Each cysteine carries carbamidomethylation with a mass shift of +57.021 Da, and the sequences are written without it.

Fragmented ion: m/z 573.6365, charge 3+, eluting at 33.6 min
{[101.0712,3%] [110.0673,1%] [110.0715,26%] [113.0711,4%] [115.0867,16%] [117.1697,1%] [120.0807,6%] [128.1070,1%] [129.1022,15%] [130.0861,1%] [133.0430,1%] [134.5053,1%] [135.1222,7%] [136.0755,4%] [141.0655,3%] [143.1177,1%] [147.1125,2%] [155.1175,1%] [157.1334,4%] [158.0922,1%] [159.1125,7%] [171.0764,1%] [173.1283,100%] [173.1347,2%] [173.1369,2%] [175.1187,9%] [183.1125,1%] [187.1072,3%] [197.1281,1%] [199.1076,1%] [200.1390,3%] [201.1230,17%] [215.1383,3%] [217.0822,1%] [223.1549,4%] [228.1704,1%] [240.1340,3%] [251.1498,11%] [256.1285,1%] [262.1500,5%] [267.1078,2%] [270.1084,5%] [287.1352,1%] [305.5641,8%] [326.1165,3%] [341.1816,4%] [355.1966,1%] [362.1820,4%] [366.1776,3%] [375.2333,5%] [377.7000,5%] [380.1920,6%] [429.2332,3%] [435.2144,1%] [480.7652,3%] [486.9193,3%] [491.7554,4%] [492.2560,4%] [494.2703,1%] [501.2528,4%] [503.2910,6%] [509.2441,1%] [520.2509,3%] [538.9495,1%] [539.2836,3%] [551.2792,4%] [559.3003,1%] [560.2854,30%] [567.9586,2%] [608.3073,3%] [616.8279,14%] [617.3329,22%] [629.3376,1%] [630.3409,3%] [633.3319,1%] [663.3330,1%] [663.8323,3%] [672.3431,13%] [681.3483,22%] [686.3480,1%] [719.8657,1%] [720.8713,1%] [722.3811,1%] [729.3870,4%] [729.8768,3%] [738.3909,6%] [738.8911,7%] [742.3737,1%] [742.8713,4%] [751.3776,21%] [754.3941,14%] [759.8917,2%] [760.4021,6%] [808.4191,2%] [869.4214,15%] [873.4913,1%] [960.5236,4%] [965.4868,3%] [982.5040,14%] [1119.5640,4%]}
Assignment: SLR(cit)ELHLDHNQISR
Chance of being right: 90%
PTMs: citrullination on R3 | Explained intensity: 67% | Cleavages seen: 12 of 13 | Organism: Mus musculus | Precursor neutral mass: 1717.888 Da | Order not fixed by the main ion series: S1-L2
Interpreted peaks:
- imm Q, 101.0712
- imm H, 110.0715
- y1-17, 158.0922
- a2, 173.1283
- y1, 175.1187
- b2-18, 183.1125
- b2, 201.1230
- internal LH-28, 223.1549
- internal LH, 251.1498
- y2, 262.1500
- internal R(cit)E, 287.1352
- b3-17, 341.1816
- internal ELH-18, 362.1820
- internal HLD, 366.1776
- y3, 375.2333
- y6(2+), 377.7000
- internal ELH, 380.1920
- y7(2+), 435.2144
- y8(2+), 491.7554
- y8(2+) M+1, 492.2560
- y4, 503.2910
- y9-18(2+), 551.2792
- y9(2+), 560.2854
- precursor-17(3+), 567.9586
- y10(2+), 616.8279
- y5, 617.3329
- b11-18(2+), 663.8323
- y11-18(2+), 672.3431
- y11(2+), 681.3483
- y12-17(2+), 751.3776
- y6, 754.3941
- y12(2+), 759.8917
- y7, 869.4214
- y8, 982.5040
- y9, 1119.5640

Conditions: The sample originates from Mus musculus. The proteins underwent trypsin digestion. The technique used to fragment the peptides was HCD.